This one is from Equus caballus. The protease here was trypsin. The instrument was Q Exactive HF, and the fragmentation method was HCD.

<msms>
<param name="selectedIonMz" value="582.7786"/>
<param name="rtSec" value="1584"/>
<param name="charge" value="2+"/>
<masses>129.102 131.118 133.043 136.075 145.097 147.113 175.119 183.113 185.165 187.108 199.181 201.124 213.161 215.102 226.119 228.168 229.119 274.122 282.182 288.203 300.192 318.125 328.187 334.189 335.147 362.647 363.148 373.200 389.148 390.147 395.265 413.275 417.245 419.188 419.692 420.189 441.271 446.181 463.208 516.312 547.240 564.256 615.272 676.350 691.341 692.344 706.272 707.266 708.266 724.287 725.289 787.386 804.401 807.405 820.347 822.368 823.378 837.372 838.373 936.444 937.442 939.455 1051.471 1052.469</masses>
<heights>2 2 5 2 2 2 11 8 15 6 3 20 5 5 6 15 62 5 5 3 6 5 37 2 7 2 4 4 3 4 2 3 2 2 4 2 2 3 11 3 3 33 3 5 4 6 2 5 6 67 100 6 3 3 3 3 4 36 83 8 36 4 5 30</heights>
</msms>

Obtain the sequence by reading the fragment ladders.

The neutral mass calculated from the precursor m/z 582.7786 and charge 2+ is 1163.543 Da.

We read the y series from the C-terminus, starting from water plus a proton (19.018):
y1 175.119: +156.101 = R
y2 335.147: +160.028 = C(+57.02)
y3 463.208: +128.061 = Q
y4 564.256: +101.048 = T
y5 724.287: +160.031 = C(+57.02)
y6 837.372: +113.085 = L/I
y7 936.444: +99.072 = V
y8 1051.471: +115.027 = D
From the last y ion to the intact peptide (MH+): 113.08 = L/I

b series, N-terminal residue first, counted from a proton (1.007):
b2 229.119: +228.112 = tentatively D + L/I, or E + V, or M + P, order unknown
b3 328.187: +99.068 = V
b4 441.271: +113.084 = L/I

The peptide assignment is LDVLC[Carbamidomethyl]TQC[Carbamidomethyl]R, for which the calculated mass is 1163.543 Da. Caveat: nothing in these steps tells L from I.

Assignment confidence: firm, 99%
Fragment matches:
175.119 y1
335.147 y2
463.208 y3
564.256 y4
724.287 y5
362.647 y5(2+)
837.372 y6
419.188 y6(2+)
936.444 y7
1051.471 y8
229.119 b2
328.187 b3
441.271 b4
318.125 y2-17
446.181 y3-17
274.122 y4-17(2+)
706.272 y5-18
707.266 y5-17
820.347 y6-17
201.124 a2
300.192 a3
413.275 a4
185.165 internal VL-28
187.108 internal DV-28
213.161 internal VL
215.102 internal DV
390.147 internal C[Carbamidomethyl]TQ
133.043 imm. C(cam)